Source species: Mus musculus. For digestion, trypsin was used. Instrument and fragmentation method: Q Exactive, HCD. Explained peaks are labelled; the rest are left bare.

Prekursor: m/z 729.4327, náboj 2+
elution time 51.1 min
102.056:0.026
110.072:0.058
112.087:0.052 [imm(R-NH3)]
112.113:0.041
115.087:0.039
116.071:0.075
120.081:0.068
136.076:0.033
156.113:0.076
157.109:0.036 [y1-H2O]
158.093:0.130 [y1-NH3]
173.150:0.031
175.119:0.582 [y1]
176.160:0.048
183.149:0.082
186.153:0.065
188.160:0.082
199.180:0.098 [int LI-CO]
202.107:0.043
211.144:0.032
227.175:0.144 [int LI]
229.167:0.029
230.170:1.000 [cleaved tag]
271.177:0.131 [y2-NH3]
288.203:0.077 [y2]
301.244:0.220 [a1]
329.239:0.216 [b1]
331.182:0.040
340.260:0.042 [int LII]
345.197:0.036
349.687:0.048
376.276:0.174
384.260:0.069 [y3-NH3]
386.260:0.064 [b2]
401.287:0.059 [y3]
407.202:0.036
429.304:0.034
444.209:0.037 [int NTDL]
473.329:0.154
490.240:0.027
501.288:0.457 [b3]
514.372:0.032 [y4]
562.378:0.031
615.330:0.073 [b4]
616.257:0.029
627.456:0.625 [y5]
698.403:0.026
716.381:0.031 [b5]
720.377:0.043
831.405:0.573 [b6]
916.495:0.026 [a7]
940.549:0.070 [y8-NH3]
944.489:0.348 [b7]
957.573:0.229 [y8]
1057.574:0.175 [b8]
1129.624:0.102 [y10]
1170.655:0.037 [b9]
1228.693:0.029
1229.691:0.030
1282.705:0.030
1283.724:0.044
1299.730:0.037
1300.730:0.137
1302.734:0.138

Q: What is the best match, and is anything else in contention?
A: [+229.1629]-VGDNTDLIILR
Chance of being right: 0.99

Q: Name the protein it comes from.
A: Adenylosuccinate lyase (Adsl, P54822), residues 115 to 125.

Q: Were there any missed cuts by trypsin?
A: Missed cleavages: none.

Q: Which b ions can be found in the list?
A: b1, b2, b3, b4, b5, b6, b7, b8 and b9.